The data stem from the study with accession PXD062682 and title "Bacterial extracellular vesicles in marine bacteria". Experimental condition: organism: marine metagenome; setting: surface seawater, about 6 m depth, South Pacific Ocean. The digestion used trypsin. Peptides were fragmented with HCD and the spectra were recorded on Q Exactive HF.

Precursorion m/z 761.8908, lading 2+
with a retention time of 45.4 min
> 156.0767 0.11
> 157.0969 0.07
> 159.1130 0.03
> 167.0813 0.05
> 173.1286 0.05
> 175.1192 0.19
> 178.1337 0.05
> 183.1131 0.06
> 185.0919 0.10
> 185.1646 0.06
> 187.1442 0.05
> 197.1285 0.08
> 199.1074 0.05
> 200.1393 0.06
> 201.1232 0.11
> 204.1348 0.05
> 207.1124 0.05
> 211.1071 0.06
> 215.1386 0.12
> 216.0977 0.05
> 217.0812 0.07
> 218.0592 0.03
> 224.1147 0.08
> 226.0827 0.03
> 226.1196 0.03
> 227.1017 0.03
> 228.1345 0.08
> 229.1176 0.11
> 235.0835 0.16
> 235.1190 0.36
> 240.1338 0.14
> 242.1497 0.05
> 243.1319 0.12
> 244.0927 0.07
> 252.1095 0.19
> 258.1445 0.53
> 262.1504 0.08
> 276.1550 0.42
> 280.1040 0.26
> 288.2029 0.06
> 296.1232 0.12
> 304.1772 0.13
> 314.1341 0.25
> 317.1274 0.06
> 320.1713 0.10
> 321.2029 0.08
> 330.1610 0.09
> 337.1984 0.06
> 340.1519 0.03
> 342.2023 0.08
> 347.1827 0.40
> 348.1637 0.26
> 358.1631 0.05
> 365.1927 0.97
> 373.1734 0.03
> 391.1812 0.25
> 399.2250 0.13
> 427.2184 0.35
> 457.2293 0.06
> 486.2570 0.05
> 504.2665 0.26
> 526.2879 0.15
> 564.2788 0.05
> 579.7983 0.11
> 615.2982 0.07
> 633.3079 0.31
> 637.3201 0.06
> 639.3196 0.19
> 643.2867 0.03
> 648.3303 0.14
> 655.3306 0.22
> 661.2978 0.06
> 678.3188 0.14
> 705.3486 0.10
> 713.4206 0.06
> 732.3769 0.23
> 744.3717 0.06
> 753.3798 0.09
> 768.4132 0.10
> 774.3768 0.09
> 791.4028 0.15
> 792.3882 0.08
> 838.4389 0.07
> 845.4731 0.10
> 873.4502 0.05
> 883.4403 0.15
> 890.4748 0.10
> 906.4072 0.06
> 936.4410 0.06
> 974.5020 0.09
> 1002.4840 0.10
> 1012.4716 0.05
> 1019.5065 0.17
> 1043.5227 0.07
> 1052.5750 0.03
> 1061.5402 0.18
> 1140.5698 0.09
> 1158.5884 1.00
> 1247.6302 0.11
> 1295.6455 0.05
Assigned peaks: int(PS-CO) (157.0969), int(PS-H2O) (167.0813), int(PS) (185.0919), a2 (200.1393), int(VE-CO) (201.1232), b2-NH3 (211.1071), int(EL-CO) (215.1386), int(SE) (217.0812), int(NH-CO) (224.1147), b2 (228.1345), int(VE) (229.1176), int(HP) (235.1190), int(EL) (243.1319), int(NH) (252.1095), y2-H2O (258.1445), y2 (276.1550), int(PSE-H2O) (296.1232), int(PSE) (314.1341), a3 (337.1984), int(ELD-H2O) (340.1519), int(ELV) (342.2023), b3-H2O (347.1827), b3-NH3 (348.1637), int(ELD) (358.1631), b3 (365.1927), y3-H2O (373.1734), y3 (391.1812), int(PSEL) (427.2184), int(VELD) (457.2293), y4-H2O (486.2570), y4 (504.2665), int(PSELV) (526.2879), y10++ (579.7983), y5-H2O (615.2982), y5 (633.3079), y11-H2O++ (639.3196), y11++ (648.3303), int(PSELVE) (655.3306), b6-NH3 (661.2978), b6 (678.3188), y12++ (705.3486), y6 (732.3769), precursor-NH3++ (753.3798), b7-NH3 (774.3768), b7 (791.4028), b8-NH3 (873.4502), b8 (890.4748), y8 (974.5020), b9-NH3 (1002.4840), b9 (1019.5065), y9-H2O (1043.5227), y9 (1061.5402), y10-H2O (1140.5698), y10 (1158.5884), b11 (1247.6302), y11 (1295.6455)
Assignment: INHPSELVELDQ(+0.98)K
Match confidence: 0.50
Also possible: INHPSEVLELDQ(+0.98)K (0.25)
The order of two neighbouring residues is in doubt.
Precursor neutral mass: 1521.767 Da